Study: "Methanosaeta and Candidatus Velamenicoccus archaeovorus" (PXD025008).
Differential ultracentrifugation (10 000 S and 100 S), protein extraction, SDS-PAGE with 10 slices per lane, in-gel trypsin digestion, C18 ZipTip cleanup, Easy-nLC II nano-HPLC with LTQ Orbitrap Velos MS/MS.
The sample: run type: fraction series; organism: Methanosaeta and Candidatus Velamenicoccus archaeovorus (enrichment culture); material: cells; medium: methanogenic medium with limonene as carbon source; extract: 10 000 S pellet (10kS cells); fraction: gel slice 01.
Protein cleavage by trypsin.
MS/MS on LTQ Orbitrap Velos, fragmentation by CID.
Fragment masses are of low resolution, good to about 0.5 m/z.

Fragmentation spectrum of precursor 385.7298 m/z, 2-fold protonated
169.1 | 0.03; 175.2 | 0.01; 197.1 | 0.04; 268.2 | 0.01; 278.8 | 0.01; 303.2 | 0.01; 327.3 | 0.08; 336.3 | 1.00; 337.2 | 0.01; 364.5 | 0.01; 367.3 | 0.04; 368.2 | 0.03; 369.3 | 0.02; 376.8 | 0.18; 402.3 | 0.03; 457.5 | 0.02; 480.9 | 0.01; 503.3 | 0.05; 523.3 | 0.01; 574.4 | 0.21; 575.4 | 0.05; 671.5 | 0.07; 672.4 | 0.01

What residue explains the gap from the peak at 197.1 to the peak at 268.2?
The difference is 71.1, which corresponds to alanine (A), residue mass 71.0.

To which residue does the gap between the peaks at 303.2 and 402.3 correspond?
The residue mass of valine (V) is 99.1, which matches the gap of 99.1.

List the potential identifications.
VPATVQR 99%

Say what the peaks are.
175.2 y1
303.2 y2
402.3 y3
503.3 y4
574.4 y5
671.5 y6
336.3 y6 2+
197.1 b2
268.2 b3
327.3 y6-H2O 2+
169.1 a2
376.8 precursor-H2O 2+
575.4 y5 iso1
672.4 y6 iso1

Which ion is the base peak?
For m/z 336.3, the assignment is y6 2+: the last 6 residues (PATVQR), charge 2+.

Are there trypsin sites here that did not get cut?
Missed sites: 0.

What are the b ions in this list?
b2 and b3.

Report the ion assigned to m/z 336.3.
m/z 336.3 is assigned as y6 2+, that is, the last 6 residues (PATVQR), charge 2+.